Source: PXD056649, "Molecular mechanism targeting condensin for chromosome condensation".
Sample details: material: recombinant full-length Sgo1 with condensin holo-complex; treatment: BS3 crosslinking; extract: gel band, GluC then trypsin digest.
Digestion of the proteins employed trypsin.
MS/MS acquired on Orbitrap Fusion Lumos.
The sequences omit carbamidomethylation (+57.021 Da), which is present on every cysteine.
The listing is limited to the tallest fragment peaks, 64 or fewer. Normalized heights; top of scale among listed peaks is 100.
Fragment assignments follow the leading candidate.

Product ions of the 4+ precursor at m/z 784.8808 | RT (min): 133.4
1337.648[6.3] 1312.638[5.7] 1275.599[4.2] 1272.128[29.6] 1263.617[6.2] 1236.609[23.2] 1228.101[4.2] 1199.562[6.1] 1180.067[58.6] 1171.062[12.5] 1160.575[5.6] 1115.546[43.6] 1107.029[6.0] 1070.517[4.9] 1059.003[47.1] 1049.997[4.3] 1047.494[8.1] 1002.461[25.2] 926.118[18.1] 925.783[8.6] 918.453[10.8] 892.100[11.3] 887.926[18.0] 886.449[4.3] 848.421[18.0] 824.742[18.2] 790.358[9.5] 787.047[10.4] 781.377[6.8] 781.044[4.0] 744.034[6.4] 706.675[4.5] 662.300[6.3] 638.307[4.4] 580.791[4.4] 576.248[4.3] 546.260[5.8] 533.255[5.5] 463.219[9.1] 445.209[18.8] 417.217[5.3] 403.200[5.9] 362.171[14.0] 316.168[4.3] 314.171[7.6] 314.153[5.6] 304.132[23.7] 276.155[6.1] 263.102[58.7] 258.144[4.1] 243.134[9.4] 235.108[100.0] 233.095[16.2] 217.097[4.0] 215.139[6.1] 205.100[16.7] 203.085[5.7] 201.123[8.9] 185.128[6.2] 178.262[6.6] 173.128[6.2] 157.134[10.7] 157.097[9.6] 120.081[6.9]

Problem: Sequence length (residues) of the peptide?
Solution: Residue count: 26.

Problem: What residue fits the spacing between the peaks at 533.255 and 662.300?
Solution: Subtraction gives 129.045, which matches the residue mass of glutamate (E) (129.043).

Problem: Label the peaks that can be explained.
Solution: 276.155 y2 +EK; 533.255 y4 +QE; 662.300 y5 +E; 790.358 y6 +Q; 918.453 y7 +K; 1047.494 y8 +E; 1160.575 y9 +I; 580.791 y9²⁺; 1275.599 y10 +D; 638.307 y10²⁺; 887.926 y14²⁺; 1002.461 y16²⁺ +ND; 1059.003 y17²⁺ +I; 1115.546 y18²⁺ +I; 744.034 y18³⁺; 1180.067 y19²⁺ +E; 787.047 y19³⁺; 1236.609 y20²⁺ +I; 824.742 y20³⁺; 1272.128 y21²⁺ +A; 848.421 y21³⁺; 1337.648 y22²⁺ +M; 892.100 y22³⁺; 925.783 y23³⁺ +T; 263.102 b2 +DF; 362.171 b3 +V; 463.219 b4 +T; 258.144 y2-H2O; 1049.997 y17-H2O²⁺; 1107.029 y18-NH3²⁺; 1171.062 y19-H2O²⁺; 1228.101 y20-NH3²⁺; 1263.617 y21-NH3²⁺; 445.209 b4-H2O; 576.248 b5-H2O; 235.108 a2; 157.134 internal-AI-CO; 173.128 internal-VT-CO; 185.128 internal-AI; 201.123 internal-VT; 203.085 internal-MA; 205.100 internal-TM-CO; 215.139 internal-IE-CO; 233.095 internal-TM; 243.134 internal-IE; 304.132 internal-TMA; 314.171 internal-AIE; 316.168 internal-MAI; 403.200 internal-VTMA; 417.217 internal-TMAI; 120.081 imm(F); 926.118 y23³⁺ isotope

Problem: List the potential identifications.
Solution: DFVTMAIEIINDIRDDDIEKQEQEEK, very high

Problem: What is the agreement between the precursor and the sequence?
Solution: By calculation the m/z is 784.8802, which means an error of +0.7 ppm.

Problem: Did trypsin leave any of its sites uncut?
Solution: Uncut after R14 and K20; total 2.

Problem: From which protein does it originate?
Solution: Condensin complex subunit 3 (YCG1, Q06680), residues 477 to 502.